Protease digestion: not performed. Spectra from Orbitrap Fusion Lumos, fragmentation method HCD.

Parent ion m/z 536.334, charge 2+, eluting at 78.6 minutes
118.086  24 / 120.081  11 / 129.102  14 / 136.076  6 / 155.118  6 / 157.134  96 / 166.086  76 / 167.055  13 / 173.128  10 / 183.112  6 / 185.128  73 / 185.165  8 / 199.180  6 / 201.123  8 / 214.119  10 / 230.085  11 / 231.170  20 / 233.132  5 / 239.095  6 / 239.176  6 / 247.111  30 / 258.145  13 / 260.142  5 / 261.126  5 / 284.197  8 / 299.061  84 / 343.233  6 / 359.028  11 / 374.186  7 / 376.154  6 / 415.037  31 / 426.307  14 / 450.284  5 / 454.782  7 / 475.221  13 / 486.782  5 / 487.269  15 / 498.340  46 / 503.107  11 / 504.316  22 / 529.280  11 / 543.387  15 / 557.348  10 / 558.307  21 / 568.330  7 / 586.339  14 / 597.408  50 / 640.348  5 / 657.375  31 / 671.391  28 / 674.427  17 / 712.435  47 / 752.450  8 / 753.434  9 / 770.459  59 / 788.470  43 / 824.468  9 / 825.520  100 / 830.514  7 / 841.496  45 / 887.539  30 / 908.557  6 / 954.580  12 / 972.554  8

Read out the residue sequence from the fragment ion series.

The precursor appears at m/z 536.334 with charge 2+; its neutral mass is 1070.653 Da.

y series, read from the C-terminus, starting from water plus a proton (19.018):
y1 118.086: +99.068 = V
y2 231.170: +113.084 = L/I
y ion 543.387: +312.217 = maybe R + R
y ion 674.427: +131.040 = M
y ion 788.470: +114.043 = N
y ion 887.539: +99.069 = V
Last y ion to whole peptide (MH+): 184.12 = a gap consistent with A + L/I

For the b series, read from the N-terminus and start from a proton (1.007):
b2 185.128: +184.121 = a gap consistent with A + L/I
b3 284.197: +99.069 = V
b5 529.280: +245.083 = a gap consistent with M + N
b6 657.375: +128.095 = K
b7 770.459: +113.084 = L/I
b8 841.496: +71.037 = A
b9 954.580: +113.084 = L/I
(MH+ - H2O) less the final b ion: 99.07 = V

Combined: [gap 184.121]VNMKLALV. These steps give only the mass of each gap. L stands for leucine or isoleucine, which have the same mass.

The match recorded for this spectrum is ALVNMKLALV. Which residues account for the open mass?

AL accounts for the 184.121 gap (calc. 184.121).
Its calculated mass is 1070.652 Da, and the precursor gives 1070.653.

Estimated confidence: very high, 99%
Assignments: 118.086 y1, 231.170 y2, 543.387 y5, 674.427 y6, 788.470 y7, 887.539 y8, 185.128 b2, 284.197 b3, 529.280 b5, 657.375 b6, 770.459 b7, 841.496 b8, 954.580 b9, 640.348 b6-NH3, 752.450 b7-H2O, 753.434 b7-NH3, 824.468 b8-NH3, 157.134 a2, 374.186 internal-NMK, 426.307 internal-KLAL, 487.269 internal-NMKL
Looks chimeric with: VM(ox)LDVPIRL, charge 2, m/z 536.32; its peaks: 247.111 b2, 475.221 b4, 498.340 y4, 597.408 y5, 712.435 y6, 825.520 y7, 972.554 y8